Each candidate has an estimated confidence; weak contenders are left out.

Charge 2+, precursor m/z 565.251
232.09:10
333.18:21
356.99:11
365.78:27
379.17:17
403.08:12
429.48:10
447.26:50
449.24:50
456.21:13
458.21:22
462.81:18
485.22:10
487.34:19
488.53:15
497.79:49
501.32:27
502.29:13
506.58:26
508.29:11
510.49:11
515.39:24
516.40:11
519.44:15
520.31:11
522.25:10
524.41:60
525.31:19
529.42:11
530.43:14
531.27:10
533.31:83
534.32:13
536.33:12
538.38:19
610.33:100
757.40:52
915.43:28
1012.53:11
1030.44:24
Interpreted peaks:
232.09	y2
333.18	y3
447.26	y4
610.33	y5
757.40	y6
379.17	y6²⁺
915.43	y8
458.21	y8²⁺
1030.44	y9
449.24	y8-H2O²⁺
Rank 1: VS[+27.9949]GTM[+15.9949]YNTGR (0.75) / [+27.9949]-VSGTM[+15.9949]YNTGR (0.15)
The fragments leave the site open.

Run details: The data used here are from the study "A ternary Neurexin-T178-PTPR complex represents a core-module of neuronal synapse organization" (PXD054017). Species in the dataset: Mus musculus and Rattus norvegicus. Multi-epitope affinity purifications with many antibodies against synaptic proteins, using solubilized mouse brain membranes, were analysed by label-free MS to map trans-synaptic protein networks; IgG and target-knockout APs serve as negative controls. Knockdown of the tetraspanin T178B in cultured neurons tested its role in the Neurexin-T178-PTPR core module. The sample was digested using trypsin. The technique used to fragment the peptides was CID. MS2 resolution: low (0.5 m/z tolerance).